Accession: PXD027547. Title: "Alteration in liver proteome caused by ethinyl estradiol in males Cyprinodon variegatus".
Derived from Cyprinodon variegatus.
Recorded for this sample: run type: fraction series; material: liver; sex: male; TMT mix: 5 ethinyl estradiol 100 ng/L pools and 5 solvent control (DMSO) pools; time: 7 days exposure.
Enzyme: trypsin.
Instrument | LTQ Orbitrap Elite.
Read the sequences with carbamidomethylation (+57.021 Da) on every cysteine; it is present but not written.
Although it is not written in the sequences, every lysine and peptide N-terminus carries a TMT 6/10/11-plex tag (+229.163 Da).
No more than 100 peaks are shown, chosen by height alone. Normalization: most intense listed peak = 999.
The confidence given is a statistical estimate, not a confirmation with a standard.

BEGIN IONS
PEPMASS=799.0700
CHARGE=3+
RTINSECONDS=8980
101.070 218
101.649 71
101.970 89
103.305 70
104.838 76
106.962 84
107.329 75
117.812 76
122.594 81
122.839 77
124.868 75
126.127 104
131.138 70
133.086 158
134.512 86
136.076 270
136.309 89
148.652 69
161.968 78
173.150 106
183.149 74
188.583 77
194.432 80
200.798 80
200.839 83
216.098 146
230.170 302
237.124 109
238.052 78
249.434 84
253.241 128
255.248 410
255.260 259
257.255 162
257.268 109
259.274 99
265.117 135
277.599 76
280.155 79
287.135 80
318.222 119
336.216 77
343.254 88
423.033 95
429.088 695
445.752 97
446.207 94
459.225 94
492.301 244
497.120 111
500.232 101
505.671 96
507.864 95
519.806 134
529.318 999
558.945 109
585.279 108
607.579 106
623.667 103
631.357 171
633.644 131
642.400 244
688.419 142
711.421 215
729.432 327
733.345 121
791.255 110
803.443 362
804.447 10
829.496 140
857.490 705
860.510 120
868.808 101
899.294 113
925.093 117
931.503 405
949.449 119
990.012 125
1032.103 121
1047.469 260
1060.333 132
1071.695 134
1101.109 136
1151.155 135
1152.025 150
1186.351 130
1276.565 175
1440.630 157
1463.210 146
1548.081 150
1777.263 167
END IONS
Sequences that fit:
  LADISQVYTQNAEMRPLGC, 0.50
  IADISQVYTQNAEMRPLGC, 0.50
The I/L forms fit the peaks equally well.
Observed mass: 2394.188 Da
Fragment matches (first sequence): 529.318 is b3 | 857.490 is b6 | 729.432 is b5 | 230.170 is tag ion | 136.076 is imm. Y | 1047.469 is y9 | 642.400 is b4 | 101.070 is imm. Q | 711.421 is b5-H2O | 1276.565 is y11 | 829.496 is a6 | 733.345 is y6 | 585.279 is y5-NH3 | 126.127 is reporter ion | 446.207 is y4 | 343.254 is b1 | 131.138 is reporter ion